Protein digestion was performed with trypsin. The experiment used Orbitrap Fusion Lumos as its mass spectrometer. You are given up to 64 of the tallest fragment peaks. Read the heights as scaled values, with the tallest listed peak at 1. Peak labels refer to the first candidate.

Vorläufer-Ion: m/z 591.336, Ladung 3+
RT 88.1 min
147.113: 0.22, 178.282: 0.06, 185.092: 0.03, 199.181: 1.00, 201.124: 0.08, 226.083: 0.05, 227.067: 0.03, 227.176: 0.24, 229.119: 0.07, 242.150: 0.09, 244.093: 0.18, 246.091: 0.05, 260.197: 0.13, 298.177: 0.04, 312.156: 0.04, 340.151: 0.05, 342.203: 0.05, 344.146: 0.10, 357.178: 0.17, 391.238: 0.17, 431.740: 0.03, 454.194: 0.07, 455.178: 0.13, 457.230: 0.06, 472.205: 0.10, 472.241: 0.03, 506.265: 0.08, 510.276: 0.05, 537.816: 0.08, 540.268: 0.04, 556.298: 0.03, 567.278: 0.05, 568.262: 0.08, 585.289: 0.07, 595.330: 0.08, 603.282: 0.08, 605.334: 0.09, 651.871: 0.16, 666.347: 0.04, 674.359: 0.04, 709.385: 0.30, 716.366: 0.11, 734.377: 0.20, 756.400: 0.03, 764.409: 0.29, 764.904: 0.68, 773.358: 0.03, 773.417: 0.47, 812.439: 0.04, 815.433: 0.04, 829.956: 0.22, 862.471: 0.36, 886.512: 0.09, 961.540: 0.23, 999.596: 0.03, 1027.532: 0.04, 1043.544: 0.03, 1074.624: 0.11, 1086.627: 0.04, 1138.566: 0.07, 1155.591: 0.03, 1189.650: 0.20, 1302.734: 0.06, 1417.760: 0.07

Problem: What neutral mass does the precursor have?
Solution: 1770.986 Da, from (m/z − 1.00728) × 3.

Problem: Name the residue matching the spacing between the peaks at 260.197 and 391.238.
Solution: Between the peaks lies a gap of 131.041, matching methionine (M), for which the residue mass is 131.040.

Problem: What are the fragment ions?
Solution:
147.113  y1+
260.197  y2+
391.238  y3+
506.265  y4+
605.334  y5+
734.377  y6+
862.471  y7+
431.740  y7++
961.540  y8+
1074.624  y9+
537.816  y9++
1189.650  y10+
595.330  y10++
1302.734  y11+
651.871  y11++
1417.760  y12+
709.385  y12++
773.417  y13++
829.956  y14++
227.176  b2+
716.366  y6-H2O+
764.409  y13-H2O++
764.904  y13-NH3++
199.181  a2+
201.124  int(DI-CO)
229.119  int(DI)
242.150  int(LQ)
244.093  int(QD)
342.203  int(IDL)
344.146  int(DID)
357.178  int(LQD)
457.230  int(DIDL)
472.205  int(QDID)
472.241  int(KEVD)

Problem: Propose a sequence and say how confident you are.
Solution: LLQDIDLVKEVDMLK, probability 99%

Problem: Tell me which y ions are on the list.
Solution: y1, y2, y3, y4, y5, y6, y7, y8, y9, y10, y11, y12, y13 and y14.